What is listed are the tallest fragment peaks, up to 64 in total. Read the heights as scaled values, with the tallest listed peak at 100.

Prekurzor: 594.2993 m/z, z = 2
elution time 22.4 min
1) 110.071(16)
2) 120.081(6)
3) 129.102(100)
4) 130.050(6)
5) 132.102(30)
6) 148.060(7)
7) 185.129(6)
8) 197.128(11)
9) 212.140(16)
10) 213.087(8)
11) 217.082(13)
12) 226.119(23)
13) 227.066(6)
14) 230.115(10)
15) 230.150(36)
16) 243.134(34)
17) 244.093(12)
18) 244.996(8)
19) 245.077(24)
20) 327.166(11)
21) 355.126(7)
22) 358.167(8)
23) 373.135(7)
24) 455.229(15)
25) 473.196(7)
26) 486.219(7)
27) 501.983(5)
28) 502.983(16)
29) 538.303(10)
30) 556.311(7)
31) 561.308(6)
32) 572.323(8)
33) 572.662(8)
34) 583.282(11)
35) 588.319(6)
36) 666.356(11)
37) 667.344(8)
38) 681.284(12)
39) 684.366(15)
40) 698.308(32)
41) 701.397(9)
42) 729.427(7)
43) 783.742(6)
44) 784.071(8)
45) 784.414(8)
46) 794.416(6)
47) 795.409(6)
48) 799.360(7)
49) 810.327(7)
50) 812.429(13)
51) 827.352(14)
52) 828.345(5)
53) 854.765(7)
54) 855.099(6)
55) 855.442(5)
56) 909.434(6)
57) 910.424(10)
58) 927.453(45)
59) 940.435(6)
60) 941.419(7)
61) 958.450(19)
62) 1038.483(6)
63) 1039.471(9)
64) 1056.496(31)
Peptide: KTPQTQQDEL
Match probability: 99%
Chemical formula: C49H82N14O20 | Monoisotopic mass: 1186.5830 Da | Bonds covered: 6 of 9 | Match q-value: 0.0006 | Organism: Homo sapiens | Observed mass: 1186.584 Da | Order taken from the database: K1-T2, P3-T5
Assignments: 927.45 -> b8 | 230.15 -> b2 | 243.13 -> y2-H2O | 698.31 -> internal PQTQQD | 1056.50 -> b9 | 132.10 -> y1 | 245.08 -> internal DE | 226.12 -> internal PQ | 958.45 -> y8 | 212.14 -> b2-H2O | 684.37 -> b6 | 455.23 -> b8-H2O^2+ | 217.08 -> internal DE-CO | 812.43 -> b7 | 244.09 -> internal QD | 666.36 -> b6-H2O | 327.17 -> internal TPQ | 583.28 -> internal PQTQQ | 910.42 -> b8-NH3 | 230.12 -> internal QT | 538.30 -> b5-H2O | 1039.47 -> b9-NH3 | 667.34 -> b6-NH3 | 556.31 -> b5 | 941.42 -> y8-NH3 | 373.14 -> internal QDE | 486.22 -> y4-H2O | 355.13 -> internal QDE-H2O | 227.07 -> internal DE-H2O | 940.44 -> y8-H2O | 794.42 -> b7-H2O | 1038.48 -> b9-H2O

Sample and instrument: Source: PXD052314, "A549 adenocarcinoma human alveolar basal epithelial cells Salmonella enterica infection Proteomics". Species in the dataset: Escherichia coli and Homo sapiens. Sample details: strain: A549; material: cells. The experiment did not involve protease digestion of the sample. Tandem mass spectra were obtained on Orbitrap Exploris 480 by means of HCD fragmentation.